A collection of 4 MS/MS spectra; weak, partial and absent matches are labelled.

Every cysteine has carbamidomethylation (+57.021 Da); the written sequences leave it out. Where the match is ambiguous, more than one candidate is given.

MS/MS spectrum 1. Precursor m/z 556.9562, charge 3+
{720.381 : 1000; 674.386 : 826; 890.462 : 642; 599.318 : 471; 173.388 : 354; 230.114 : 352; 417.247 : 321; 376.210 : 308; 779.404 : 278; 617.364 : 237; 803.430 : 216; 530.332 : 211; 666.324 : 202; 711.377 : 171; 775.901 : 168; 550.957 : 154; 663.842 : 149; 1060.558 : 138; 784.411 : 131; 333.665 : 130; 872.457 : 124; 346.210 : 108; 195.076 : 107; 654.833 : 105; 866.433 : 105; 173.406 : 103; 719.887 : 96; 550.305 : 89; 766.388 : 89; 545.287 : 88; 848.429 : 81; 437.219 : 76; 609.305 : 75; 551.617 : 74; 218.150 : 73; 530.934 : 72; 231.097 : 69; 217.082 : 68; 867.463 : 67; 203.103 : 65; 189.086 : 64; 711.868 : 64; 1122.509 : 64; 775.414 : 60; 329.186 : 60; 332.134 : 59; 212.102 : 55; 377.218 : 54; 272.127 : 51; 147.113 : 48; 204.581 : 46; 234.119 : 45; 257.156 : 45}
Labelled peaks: 147.113 is y1, 218.150 is y2, 346.210 is y3, 417.247 is y4, 530.332 is y5, 617.364 is y6, 674.386 is y7, 803.430 is y8, 890.462 is y9, 1060.558 is y11, 599.318 is y12^2, 663.842 is y13^2, 720.381 is y14^2, 784.411 is y15^2, 230.114 is b2, 609.305 is b5, 666.324 is b6, 333.665 is b6^2, 779.404 is b7, 866.433 is b8, 329.186 is y3-NH3, 257.156 is y5-NH3^2, 872.457 is y9-H2O, 437.219 is y9-NH3^2, 654.833 is y13-H2O^2, 711.377 is y14-H2O^2, 711.868 is y14-NH3^2, 775.901 is y15-NH3^2, 212.102 is b2-H2O, 848.429 is b8-H2O, 1122.509 is b11-NH3, 550.957 is prec-H2O^3, 189.086 is internal SE-CO, 217.082 is internal SE
Best hit: TQIQ(deam)HGISEGSLAQAK - 98%
Elemental formula: C70H117N21O26
Monoisotopic mass: 1667.8479 Da
Intensity explained: 79%
Protein match: Serine/threonine phosphatase stp (stp2, A0A0D8FTE3)
Position in protein: 356-371

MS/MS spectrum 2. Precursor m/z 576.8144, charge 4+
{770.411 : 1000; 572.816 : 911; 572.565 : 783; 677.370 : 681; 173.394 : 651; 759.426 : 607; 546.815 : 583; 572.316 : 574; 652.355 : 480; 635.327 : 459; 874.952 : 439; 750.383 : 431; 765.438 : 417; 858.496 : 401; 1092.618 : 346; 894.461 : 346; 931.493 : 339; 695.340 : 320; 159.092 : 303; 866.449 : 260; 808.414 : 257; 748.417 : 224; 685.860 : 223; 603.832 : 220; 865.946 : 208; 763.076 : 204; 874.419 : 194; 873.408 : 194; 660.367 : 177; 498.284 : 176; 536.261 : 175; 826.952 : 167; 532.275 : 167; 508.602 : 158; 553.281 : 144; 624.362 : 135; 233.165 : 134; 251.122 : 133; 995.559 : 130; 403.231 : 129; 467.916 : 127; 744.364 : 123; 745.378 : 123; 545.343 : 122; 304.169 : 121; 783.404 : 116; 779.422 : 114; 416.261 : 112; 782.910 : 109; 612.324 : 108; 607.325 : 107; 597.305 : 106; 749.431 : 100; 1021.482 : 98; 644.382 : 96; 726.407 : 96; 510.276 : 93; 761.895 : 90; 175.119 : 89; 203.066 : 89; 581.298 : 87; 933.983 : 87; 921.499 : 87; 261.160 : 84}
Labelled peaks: 175.119 is y1, 545.343 is y5, 660.367 is y6, 759.426 is y7, 858.496 is y8, 995.559 is y9, 498.284 is y9^2, 1092.618 is y10, 546.815 is y10^2, 603.832 is y11^2, 677.370 is y12^2, 770.411 is y13^2, 826.952 is y14^2, 553.281 is b6, 652.355 is b7, 765.438 is b8, 761.895 is y13-NH3^2, 536.261 is b6-NH3, 635.327 is b7-NH3, 748.417 is b8-NH3, 624.362 is a7, 572.316 is prec-H2O^4, 572.565 is prec-NH3^4, 159.092 is Imm-W, 572.816 is prec-NH3^4+i
Best hit: QGRPGGVLWFNPHVVDLTGVR - 99%
Elemental formula: C105H162N32O27
Monoisotopic mass: 2303.2287 Da
Intensity explained: 57%
Protein match: Serine/threonine phosphatase stp (stp2, A0A0D8FTE3)
Position in protein: 326-346

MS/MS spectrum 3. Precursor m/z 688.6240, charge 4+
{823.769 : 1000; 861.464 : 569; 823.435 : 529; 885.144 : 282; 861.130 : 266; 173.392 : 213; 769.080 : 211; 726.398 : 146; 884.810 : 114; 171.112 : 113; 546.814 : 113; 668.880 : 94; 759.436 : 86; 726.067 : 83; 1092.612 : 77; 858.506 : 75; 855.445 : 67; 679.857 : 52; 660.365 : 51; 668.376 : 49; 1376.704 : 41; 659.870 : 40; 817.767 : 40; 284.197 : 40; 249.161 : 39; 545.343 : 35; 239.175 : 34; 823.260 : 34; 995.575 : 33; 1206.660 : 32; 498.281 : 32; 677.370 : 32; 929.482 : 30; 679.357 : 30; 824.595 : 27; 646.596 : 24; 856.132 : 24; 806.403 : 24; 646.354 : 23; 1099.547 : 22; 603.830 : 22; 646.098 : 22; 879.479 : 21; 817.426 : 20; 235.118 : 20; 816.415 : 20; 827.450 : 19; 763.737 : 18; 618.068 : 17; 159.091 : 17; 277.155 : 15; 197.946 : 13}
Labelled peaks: 545.343 is y5, 660.365 is y6, 759.436 is y7, 858.506 is y8, 995.575 is y9, 498.281 is y9^2, 1092.612 is y10, 546.814 is y10^2, 1206.660 is y11, 603.830 is y11^2, 677.370 is y12^2, 726.067 is y20^3, 769.080 is y21^3, 823.435 is y22^3, 861.130 is y23^3, 646.098 is y23^4, 884.810 is y24^3, 171.112 is b2, 284.197 is b3, 159.091 is Imm-W, 646.354 is y23^4+i, 726.398 is y20^3+i, 823.769 is y22^3+i, 861.464 is y23^3+i, 885.144 is y24^3+i
Best hit: VAIYQ(deam)GRPGGVLWFNPHVVDLTGVR - 75%; alternatively none of these - 25%

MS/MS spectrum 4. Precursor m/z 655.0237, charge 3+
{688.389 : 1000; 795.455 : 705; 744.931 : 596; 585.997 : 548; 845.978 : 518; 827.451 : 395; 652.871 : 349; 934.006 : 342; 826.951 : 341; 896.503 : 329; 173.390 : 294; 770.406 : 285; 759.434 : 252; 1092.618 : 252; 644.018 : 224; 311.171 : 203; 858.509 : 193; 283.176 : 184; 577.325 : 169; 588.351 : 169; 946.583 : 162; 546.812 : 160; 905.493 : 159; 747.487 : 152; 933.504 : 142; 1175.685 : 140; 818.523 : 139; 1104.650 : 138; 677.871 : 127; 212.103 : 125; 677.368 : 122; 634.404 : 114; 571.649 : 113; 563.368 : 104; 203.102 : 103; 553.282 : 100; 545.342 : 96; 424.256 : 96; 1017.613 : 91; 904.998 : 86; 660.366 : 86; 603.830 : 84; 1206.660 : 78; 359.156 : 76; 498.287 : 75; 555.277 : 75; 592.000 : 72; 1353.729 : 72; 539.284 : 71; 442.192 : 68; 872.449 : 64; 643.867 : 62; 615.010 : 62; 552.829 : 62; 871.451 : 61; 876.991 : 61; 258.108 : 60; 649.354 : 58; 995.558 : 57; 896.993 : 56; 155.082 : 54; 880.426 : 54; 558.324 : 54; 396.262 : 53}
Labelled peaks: 545.342 is y5, 660.366 is y6, 759.434 is y7, 858.509 is y8, 995.558 is y9, 498.287 is y9^2, 1092.618 is y10, 546.812 is y10^2, 1206.660 is y11, 603.830 is y11^2, 1353.729 is y12, 677.368 is y12^2, 770.406 is y13^2, 826.951 is y14^2, 904.998 is y16^2, 933.504 is y17^2, 155.082 is b2, 212.103 is b3, 311.171 is b4, 424.256 is b5, 871.451 is b8, 553.282 is b10^2, 283.176 is a4, 396.262 is a5, 649.354 is prec-NH3^3, 677.871 is y12^2+i, 827.451 is y14^2+i, 872.449 is b8+i, 905.493 is y16^2+i
Best hit: PGGVLWFNPHVVDLTGVR - 99%
Elemental formula: C92H139N25O23
Monoisotopic mass: 1962.0476 Da
Intensity explained: 36%
Protein match: Serine/threonine phosphatase stp (stp2, A0A0D8FTE3)
Position in protein: 329-346

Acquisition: The sample under study is from Ferrimicrobium acidiphilum DSM 19497. enzyme=trypsin. Run on Orbitrap Fusion, fragmented with HCD.